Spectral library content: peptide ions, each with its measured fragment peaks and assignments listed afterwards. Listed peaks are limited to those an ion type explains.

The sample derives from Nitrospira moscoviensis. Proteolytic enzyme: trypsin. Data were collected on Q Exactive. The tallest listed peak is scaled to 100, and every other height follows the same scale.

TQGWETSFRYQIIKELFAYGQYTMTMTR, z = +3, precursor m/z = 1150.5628
m=240.135 h=13 int KE-H2O
m=242.187 h=10 int IK
m=243.135 h=9 int EL
m=244.109 h=10 int GW
m=258.146 h=9 int KE
m=261.160 h=10 int LF
m=287.136 h=41 b3
m=349.150 h=17 int YGQ
m=371.231 h=11 int IKE
m=407.209 h=10 y3
m=445.219 h=14 a4
m=473.216 h=9 b4
m=484.317 h=10 int IIKE
m=508.259 h=14 y4
m=518.298 h=12 int YQII
m=639.302 h=17 y5
m=692.826 h=10 b11^2
m=740.345 h=23 y6
m=749.368 h=9 b12^2
m=903.410 h=32 y7
m=925.466 h=17 b15-H2O^2
m=934.472 h=31 b15^2
m=991.015 h=10 b16^2
m=1031.472 h=21 y8
m=1088.487 h=100 y9
m=1093.515 h=10 b9
m=1251.554 h=99 y10
m=1256.575 h=10 b10
m=1322.590 h=87 y11
m=1384.636 h=20 b11
m=1469.673 h=94 y12
m=1480.720 h=8 y24-NH3^2
m=1497.721 h=38 b12
m=1610.794 h=64 b13
m=1611.796 h=70 b13 13C
m=1711.785 h=33 y14
m=1839.893 h=13 y15
Assignment confidence: very high, 99%

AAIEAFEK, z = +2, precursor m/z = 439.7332
m=84.045 h=11 imm E-H2O
m=84.081 h=16 imm K-NH3
m=86.097 h=100 imm L/I
m=102.055 h=11 imm E
m=115.086 h=37 a2
m=120.080 h=27 imm F
m=129.102 h=16 y1-H2O
m=130.086 h=10 y1-NH3
m=143.081 h=19 b2
m=147.112 h=17 y1
m=201.086 h=5 int EA
m=215.138 h=7 int IE-CO
m=243.133 h=7 int IE
m=256.165 h=3 b3
m=258.143 h=12 y2-H2O
m=276.155 h=7 y2
m=277.117 h=4 int FE
m=314.169 h=8 int AIE
m=348.153 h=4 int EAF
m=423.223 h=9 y3
m=494.258 h=13 y4
m=605.284 h=6 y5-H2O
m=623.299 h=15 y5
m=736.378 h=6 y6
Assignment confidence: very high, 99%